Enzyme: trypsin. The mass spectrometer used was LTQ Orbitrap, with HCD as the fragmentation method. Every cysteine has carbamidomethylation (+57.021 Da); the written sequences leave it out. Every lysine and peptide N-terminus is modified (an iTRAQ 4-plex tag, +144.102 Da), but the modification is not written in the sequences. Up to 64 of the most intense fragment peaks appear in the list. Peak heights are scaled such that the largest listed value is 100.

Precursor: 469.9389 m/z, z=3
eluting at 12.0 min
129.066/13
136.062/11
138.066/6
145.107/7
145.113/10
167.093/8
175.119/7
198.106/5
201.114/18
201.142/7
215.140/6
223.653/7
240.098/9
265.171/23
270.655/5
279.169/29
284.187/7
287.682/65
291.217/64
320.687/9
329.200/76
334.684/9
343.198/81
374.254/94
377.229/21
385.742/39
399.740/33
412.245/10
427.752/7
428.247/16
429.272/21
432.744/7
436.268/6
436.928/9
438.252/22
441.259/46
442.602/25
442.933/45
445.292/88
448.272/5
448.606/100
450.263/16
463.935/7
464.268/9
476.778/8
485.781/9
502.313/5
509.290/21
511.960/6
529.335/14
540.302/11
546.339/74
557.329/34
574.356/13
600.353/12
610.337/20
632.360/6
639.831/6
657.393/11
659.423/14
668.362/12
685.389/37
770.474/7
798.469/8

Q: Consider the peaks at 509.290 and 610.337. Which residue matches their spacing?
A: Observed difference: 101.047. Matching residue: threonine (T). Residue mass: 101.048.

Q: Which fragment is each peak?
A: {"b2++": 215.140, "b3-NH3++": 270.655, "b3++": 279.169, "y1+": 291.217, "b4-NH3++": 334.684, "b4++": 343.198, "y2-CH4SO+": 374.254, "b5++": 399.740, "b2-NH3+": 412.245, "b2+": 429.272, "y2+": 438.252, "b6-H2O++": 441.259, "y3-CH4SO+": 445.292, "p-CH4SO+++": 448.606, "b6++": 450.263, "p-H2O+++": 463.935, "p-NH3+++": 464.268, "b7-H2O++": 476.778, "b7++": 485.781, "y3+": 509.290, "a3+": 529.335, "b3-NH3+": 540.302, "y4-CH4SO+": 546.339, "b3+": 557.329, "y4+": 610.337, "a4+": 657.393, "y5-CH4SO+": 659.423, "b4-NH3+": 668.362, "b4+": 685.389, "a5+": 770.474, "b5+": 798.469}

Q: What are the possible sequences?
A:
* RQQQLTAM[+15.9949]K (0.99)

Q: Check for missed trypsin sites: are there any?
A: Number missed: 1, directly after R1.

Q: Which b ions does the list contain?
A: b2, b3, b4, b5, b6 and b7.

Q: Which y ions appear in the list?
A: y1, y2, y3 and y4.